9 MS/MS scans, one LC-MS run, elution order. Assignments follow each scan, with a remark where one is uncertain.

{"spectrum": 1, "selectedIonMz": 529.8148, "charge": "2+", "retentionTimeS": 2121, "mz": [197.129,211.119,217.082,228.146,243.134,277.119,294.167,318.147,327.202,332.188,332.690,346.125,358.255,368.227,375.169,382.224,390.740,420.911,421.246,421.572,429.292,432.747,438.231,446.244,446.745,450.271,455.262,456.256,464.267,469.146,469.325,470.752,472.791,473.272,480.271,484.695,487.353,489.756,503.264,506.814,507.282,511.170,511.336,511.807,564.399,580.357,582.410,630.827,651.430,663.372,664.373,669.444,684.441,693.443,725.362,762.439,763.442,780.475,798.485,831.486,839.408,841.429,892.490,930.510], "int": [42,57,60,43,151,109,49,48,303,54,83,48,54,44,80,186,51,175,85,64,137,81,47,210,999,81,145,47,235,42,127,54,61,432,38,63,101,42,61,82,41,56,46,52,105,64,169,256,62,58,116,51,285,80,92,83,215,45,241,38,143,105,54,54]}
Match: ARLKLSEEL
Reliability: near certain
Other candidates: none close
Monoisotopic mass: 1057.6132 Da; Error: +1.8 ppm; Intensity explained: 21%; Precursor neutral mass: 1057.615 Da
Marked peaks: b7 798.485 | b8(2+) 464.267 | b5 582.410 | y2-H2O 243.134 | b8-H2O(2+) 455.262 | b4 469.325 | b5-H2O 564.399 | b6-H2O 651.430 | b2-NH3 211.119 | b6 669.444 | b7-H2O(2+) 390.740 | internal-SEE 346.125 | b7-H2O 780.475 | b2 228.146 | y7 831.486

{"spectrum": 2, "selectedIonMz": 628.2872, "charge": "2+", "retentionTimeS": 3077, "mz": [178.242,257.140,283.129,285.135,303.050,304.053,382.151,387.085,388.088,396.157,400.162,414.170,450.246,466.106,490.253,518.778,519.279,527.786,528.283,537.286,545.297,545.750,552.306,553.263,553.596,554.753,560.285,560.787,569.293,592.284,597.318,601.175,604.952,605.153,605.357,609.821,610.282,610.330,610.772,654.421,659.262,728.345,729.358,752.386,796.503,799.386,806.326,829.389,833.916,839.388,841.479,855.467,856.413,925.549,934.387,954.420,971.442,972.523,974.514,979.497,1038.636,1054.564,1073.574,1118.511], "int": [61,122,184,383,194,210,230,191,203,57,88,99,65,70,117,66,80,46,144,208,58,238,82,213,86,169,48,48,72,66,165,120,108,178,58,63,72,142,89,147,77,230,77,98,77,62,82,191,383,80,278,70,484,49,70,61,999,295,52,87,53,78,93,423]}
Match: HFDQMFQRF
Reliability: near certain
Other candidates: none close
Monoisotopic mass: 1254.5604 Da; Error: -0.4 ppm; Intensity explained: 38%; Precursor neutral mass: 1254.560 Da
Marked peaks: y7 971.442 | y6 856.413 | y8 1118.511 | b2 285.135 | b8(2+) 545.750 | b3-H2O 382.151 | y4 597.318 | a2 257.140 | b3 400.162 | b6 806.326 | y6-NH3 839.388 | b5 659.262 | b7 934.387 | y3 450.246 | y7-NH3 954.420

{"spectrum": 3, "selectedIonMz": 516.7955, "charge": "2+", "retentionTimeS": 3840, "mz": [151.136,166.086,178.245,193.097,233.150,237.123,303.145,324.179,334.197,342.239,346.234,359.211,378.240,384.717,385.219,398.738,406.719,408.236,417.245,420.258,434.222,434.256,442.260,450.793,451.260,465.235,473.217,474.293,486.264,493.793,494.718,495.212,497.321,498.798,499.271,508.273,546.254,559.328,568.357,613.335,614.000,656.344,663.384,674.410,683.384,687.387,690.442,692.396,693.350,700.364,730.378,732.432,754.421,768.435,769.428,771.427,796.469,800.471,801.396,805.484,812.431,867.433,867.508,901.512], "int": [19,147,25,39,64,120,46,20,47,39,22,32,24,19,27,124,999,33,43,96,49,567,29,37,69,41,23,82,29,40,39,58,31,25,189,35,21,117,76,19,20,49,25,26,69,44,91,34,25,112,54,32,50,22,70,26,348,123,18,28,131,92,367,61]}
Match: GRVALADIAF
Reliability: near certain
Other candidates: none close
Monoisotopic mass: 1031.5764 Da; Error: +0.1 ppm; Intensity explained: 34%; Precursor neutral mass: 1031.576 Da
Marked peaks: b9(2+) 434.256 | b9 867.508 | b8 796.469 | y1 166.086 | b8(2+) 398.738 | y2 237.123 | b6 568.357 | b7 683.384 | y4 465.235 | b5 497.321
Likely also present: KMVSIQITL (2+), giving y2 233.150 | y3 346.234 | b3 359.211 | y4 474.293 | b5 559.328 | y6 674.410 | b6 687.387 | b7 800.471 | b8 901.512

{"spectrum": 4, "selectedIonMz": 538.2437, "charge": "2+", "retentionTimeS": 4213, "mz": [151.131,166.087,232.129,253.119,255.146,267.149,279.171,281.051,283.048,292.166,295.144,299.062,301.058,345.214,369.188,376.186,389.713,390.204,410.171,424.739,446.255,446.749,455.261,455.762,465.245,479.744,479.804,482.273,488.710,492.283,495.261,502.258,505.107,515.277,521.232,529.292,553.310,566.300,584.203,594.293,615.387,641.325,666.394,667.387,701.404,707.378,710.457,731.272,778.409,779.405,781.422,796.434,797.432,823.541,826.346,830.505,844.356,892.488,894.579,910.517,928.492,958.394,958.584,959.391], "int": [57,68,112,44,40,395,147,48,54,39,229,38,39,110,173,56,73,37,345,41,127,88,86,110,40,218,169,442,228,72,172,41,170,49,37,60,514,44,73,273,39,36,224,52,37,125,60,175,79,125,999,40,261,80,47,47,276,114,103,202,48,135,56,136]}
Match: YMSDSFINV
Reliability: very likely
Other candidates: none close
Monoisotopic mass: 1074.4692 Da; Error: +3.4 ppm; Intensity explained: 13%; Precursor neutral mass: 1074.473 Da
Marked peaks: b7 844.356 | b6 731.272 | b8+i 959.391 | b8 958.394 | y2 232.129 | y3 345.214 | b5 584.203 | y4 492.283 | b7-H2O 826.346
Likely also present: FFDLALNHV (2+), giving y2 255.146 | b2 295.144 | y3 369.188 | b3 410.171 | y4 482.273 | y5 553.310 | b5 594.293 | y6 666.394 | b6 707.378 | y7 781.422 | y8 928.492

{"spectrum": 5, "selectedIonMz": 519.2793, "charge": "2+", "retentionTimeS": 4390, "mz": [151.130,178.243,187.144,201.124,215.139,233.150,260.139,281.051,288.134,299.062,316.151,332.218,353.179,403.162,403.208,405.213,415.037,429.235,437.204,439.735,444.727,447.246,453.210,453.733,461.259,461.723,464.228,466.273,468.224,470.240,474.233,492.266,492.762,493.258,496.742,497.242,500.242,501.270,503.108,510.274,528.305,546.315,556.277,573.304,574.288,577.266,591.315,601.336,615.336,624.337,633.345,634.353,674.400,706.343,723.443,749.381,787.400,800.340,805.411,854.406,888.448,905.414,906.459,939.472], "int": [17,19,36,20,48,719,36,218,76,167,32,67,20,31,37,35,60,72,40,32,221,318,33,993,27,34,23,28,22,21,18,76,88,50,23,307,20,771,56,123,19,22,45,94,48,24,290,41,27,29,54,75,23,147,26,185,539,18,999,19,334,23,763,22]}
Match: QLYSVDVTL
Reliability: near certain
Other candidates: none close
Monoisotopic mass: 1036.5441 Da; Error: -0.0 ppm; Intensity explained: 54%; Precursor neutral mass: 1036.544 Da
Marked peaks: b7 805.411 | b8 906.459 | y2 233.150 | b7-H2O 787.400 | b8-H2O 888.448 | y4 447.246 | b5 591.315 | b6 706.343 | prec-H2O(2+) 510.274 | b5-H2O 573.304 | y4-H2O 429.235 | y3 332.218 | y6 633.345 | b5-NH3 574.288 | y2-H2O 215.139 | b3 405.213 | internal-DVT 316.151 | y6-H2O 615.336 | y5 546.315 | internal-VT 201.124 | y5-H2O 528.305 | b4-H2O 474.233

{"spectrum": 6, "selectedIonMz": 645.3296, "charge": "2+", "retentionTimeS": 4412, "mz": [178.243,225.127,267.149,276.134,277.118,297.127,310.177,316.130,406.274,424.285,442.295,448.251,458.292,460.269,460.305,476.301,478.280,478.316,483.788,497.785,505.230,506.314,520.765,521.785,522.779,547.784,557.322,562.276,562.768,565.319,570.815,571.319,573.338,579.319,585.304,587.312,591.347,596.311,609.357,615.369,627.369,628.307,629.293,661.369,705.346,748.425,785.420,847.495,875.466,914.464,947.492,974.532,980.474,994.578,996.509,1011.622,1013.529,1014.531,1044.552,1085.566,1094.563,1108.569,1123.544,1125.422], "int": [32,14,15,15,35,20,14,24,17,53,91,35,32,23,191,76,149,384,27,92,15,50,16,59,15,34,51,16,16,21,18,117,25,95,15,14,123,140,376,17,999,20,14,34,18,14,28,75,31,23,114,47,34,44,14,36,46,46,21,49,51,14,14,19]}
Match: WEVDVSGKIAW
Reliability: likely
Other candidates: FEVESLFQKY (long shot)
Precursor neutral mass: 1288.645 Da
Marked peaks under the best match: b10 1085.566 | y9 974.532 | b9 1014.531 | y6 661.369 | y8 875.466 | b2 316.130 | y2 276.134 | b9-H2O 996.509 | b5 629.293

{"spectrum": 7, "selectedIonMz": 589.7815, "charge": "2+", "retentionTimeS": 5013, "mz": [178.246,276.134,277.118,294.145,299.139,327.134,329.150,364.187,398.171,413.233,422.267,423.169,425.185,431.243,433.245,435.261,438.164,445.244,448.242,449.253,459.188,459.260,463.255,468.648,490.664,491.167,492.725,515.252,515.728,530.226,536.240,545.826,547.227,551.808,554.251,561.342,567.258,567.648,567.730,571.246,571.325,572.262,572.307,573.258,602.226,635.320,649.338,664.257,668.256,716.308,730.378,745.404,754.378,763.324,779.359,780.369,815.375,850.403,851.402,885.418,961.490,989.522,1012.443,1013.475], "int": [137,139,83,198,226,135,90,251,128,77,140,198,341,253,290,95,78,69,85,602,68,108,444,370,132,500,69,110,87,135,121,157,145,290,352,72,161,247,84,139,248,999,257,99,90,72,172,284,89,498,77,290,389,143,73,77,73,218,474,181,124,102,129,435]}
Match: SYLVQYMQF
Reliability: near certain
Other candidates: none close
Monoisotopic mass: 1177.5478 Da; Error: +0.6 ppm; Intensity explained: 26%; Precursor neutral mass: 1177.548 Da
Marked peaks: y5 716.308 | b4 463.255 | b8 1013.475 | b6 754.378 | y3 425.185 | b3 364.187 | internal-QYM 423.169 | y2 294.145 | b7 885.418 | y2-H2O 276.134 | a4 435.261 | y2-NH3 277.118 | y6 815.375 | b4-H2O 445.244

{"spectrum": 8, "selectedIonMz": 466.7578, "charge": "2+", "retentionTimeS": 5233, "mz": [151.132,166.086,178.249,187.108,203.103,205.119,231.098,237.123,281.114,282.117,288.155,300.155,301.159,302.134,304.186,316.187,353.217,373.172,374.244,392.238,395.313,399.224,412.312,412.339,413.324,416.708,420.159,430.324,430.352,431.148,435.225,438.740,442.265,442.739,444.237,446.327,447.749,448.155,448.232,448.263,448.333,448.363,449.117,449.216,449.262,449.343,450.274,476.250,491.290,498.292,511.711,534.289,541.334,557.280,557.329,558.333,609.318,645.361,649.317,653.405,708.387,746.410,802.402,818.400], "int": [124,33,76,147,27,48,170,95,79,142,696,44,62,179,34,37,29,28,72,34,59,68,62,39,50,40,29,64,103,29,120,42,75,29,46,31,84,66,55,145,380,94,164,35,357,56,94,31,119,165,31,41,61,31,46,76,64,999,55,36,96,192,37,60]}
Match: GLLDVFTPA
Reliability: near certain
Other candidates: none close
Monoisotopic mass: 931.5015 Da; Error: -0.5 ppm; Intensity explained: 37%; Precursor neutral mass: 931.501 Da
Marked peaks: b6 645.361 | y3 288.155 | b7 746.410 | b5 498.292 | y2 187.108 | y4 435.225 | b4 399.224 | y6 649.317 | y5 534.289

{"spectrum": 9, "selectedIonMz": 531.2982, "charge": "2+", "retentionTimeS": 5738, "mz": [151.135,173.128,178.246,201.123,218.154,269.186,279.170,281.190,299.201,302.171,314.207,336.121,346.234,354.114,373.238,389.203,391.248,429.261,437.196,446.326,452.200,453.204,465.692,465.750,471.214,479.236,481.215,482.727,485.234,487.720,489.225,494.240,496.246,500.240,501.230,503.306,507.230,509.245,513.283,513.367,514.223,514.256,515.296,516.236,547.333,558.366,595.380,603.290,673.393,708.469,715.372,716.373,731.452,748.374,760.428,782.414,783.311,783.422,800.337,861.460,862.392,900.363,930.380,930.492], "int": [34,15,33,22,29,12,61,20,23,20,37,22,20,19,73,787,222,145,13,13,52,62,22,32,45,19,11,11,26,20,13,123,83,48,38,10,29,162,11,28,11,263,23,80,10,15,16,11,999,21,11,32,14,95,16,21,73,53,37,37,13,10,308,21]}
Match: ALLDLFSPSV
Reliability: long shot
Other candidates: VTLSDLPGFL (long shot)
Precursor neutral mass: 1060.582 Da
Marked peaks under the best match: b6 673.393 | y4 389.203 | y3 302.171 | b7 760.428

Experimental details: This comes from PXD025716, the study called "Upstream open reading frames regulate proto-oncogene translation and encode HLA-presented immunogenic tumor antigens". The sample comes from Homo sapiens. Sample conditions: material: CD34-enriched hematopoietic progenitor cells from mobilized blood; clinical group: benign (no hematological malignancy); extract: HLA class I peptides (W6/32 immunoaffinity); method: nano-LC-MS/MS, Orbitrap Fusion Lumos, CID, positive. Undigested sample; no protease applied. Note that fragmentation was by CID.